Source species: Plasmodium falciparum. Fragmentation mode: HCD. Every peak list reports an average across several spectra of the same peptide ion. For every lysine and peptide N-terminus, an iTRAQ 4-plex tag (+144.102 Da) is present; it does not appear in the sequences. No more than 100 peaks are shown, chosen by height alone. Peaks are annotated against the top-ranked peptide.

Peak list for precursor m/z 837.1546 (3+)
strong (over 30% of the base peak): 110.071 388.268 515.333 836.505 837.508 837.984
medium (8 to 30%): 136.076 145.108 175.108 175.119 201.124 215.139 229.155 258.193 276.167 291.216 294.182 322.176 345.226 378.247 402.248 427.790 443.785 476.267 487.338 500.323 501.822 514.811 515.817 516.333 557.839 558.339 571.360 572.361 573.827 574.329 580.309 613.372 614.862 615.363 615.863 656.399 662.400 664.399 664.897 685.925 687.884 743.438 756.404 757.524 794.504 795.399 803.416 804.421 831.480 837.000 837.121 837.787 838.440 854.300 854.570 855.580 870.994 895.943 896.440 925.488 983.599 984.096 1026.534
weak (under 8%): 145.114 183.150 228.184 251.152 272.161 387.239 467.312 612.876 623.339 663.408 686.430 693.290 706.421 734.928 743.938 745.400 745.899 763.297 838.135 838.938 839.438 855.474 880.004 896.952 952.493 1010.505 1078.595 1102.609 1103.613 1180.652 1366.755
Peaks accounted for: 175.12 y1 +R | 276.17 y2 +T | 925.49 y8 | 1026.53 y9 +T | 1366.76 y12 +LNL | 794.50 b4 | 515.82 b6²⁺ +VH | 572.36 b7²⁺ +L | 685.93 b9²⁺ +LN | 831.48 p-NH3³⁺ | 110.07 imm(H) | 136.08 imm(Y) | 145.11 whole tag | 686.43 b9²⁺ iso1
Leading candidate: KTLYVHLLNLTGLLNHDTR - 99%
Modifications: only the fixed ones | Monoisotopic mass: 2508.4420 Da | Matched intensity: 15% | Cleavages seen: 8 of 18 | Residues whose order the peaks leave open: K1-Y4, V5-H6, L8-N9, G12-D17